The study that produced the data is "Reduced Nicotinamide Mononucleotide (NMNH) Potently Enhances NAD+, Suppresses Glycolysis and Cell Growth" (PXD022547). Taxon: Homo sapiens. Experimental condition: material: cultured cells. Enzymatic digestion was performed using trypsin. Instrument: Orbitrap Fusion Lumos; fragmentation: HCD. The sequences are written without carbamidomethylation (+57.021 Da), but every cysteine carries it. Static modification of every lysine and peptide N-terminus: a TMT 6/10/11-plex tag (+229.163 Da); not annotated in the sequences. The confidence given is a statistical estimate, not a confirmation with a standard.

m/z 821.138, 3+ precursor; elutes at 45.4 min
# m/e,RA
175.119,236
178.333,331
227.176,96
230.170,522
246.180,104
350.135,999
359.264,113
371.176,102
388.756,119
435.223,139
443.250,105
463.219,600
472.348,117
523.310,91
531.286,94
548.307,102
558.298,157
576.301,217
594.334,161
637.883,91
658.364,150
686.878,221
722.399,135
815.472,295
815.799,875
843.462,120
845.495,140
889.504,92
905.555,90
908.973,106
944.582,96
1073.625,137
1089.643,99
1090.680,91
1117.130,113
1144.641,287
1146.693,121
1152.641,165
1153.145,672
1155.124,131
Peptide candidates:
* KVEEENQGALEMIKR (0.99)
PTMs: only the fixed ones
Molecular formula: C98[13C]12H188N25[15N]3O32S
Share of listed intensity explained: 30%
Bonds covered: 10 of 14
Species: Homo sapiens
Residues whose order the peaks leave open: K1-E4, I13-K14
Fragment annotation:
175.12	y1
388.76	y4²⁺
905.56	y5
1146.69	y8
637.88	y9²⁺
944.58	b4
1073.63	b5
594.33	b6²⁺
658.36	b7²⁺
686.88	b8²⁺
722.40	b9²⁺
843.46	b11²⁺
908.97	b12²⁺
815.47	parent-NH3³⁺
230.17	cleaved tag